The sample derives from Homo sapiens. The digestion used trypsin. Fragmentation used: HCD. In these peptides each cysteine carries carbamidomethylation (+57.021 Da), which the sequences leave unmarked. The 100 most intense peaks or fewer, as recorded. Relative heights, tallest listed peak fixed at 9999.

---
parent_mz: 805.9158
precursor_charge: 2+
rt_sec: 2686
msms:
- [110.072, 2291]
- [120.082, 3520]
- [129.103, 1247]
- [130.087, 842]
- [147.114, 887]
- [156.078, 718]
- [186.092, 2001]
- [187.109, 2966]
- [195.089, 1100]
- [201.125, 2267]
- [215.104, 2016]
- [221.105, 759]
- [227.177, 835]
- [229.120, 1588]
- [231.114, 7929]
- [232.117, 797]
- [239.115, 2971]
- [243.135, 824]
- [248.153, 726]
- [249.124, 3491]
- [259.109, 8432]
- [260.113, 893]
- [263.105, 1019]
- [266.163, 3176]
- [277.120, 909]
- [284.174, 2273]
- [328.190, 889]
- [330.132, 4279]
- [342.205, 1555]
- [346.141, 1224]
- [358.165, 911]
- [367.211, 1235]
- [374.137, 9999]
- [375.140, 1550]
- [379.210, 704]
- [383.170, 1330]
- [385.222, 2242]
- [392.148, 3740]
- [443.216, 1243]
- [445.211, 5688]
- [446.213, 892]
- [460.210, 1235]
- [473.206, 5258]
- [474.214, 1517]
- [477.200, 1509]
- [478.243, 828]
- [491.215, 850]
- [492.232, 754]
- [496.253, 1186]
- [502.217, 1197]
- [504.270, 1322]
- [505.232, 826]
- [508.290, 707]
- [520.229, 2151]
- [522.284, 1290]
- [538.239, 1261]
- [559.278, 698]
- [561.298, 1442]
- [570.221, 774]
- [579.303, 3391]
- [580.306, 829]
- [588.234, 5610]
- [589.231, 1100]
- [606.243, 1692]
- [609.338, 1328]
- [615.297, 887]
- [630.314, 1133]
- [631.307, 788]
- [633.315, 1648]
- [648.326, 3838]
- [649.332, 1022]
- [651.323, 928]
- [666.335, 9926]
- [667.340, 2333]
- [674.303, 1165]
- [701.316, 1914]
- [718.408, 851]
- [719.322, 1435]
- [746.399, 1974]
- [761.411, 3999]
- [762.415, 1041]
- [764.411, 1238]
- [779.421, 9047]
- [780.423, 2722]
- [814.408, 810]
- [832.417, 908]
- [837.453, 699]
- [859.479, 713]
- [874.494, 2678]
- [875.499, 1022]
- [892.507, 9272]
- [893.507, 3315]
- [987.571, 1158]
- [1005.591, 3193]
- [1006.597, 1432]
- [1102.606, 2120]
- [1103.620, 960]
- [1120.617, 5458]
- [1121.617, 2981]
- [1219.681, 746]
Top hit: Q[+0.9840]FDVDILISGHTHK (almost certain, 99%)
Modified residues: deamidation on Q1
Mass error: +4.4 ppm
Matched intensity: 77%
Bonds covered: 12 of 13
Taxon: Homo sapiens
Precursor neutral mass: 1609.817 Da
Order not fixed by the main ion series: Q1-F2
Explained peaks:
- 147.11: y1
- 284.17: y2
- 385.22: y3
- 522.28: y4
- 579.30: y5
- 666.34: y6
- 779.42: y7
- 892.51: y8
- 1005.59: y9
- 1120.62: y10
- 1219.68: y11
- 277.12: b2
- 392.15: b3
- 491.22: b4
- 606.24: b5
- 719.32: b6
- 832.42: b7
- 129.10: y1-H2O
- 130.09: y1-NH3
- 266.16: y2-H2O
- 367.21: y3-H2O
- 504.27: y4-H2O
- 561.30: y5-H2O
- 648.33: y6-H2O
- 761.41: y7-H2O
- 874.49: y8-H2O
- 987.57: y9-H2O
- 1102.61: y10-H2O
- 259.11: b2-H2O
- 374.14: b3-H2O
- 473.21: b4-H2O
- 588.23: b5-H2O
- 701.32: b6-H2O
- 814.41: b7-H2O
- 249.12: a2
- 187.11: internal DV-CO
- 195.09: internal GH
- 201.13: internal IS
- 215.10: internal DV
- 221.11: internal HT-H2O
- 227.18: internal IL
- 229.12: internal DI
- 239.12: internal HT
- 263.11: internal FD
- 328.19: internal VDI
- 330.13: internal DVD
- 342.21: internal DIL
- 383.17: internal SGHT
- 443.22: internal DVDI
- 477.20: internal FDVD
- 110.07: H immonium
- 120.08: F immonium
- 260.11: b2-H2O 13C
- 375.14: b3-H2O 13C
- 580.31: y5 13C
- 649.33: y6-H2O 13C
- 667.34: y6 13C
- 762.42: y7-H2O 13C
- 780.42: y7 13C
- 875.50: y8-H2O 13C
- 893.51: y8 13C
- 1006.60: y9 13C
- 1121.62: y10 13C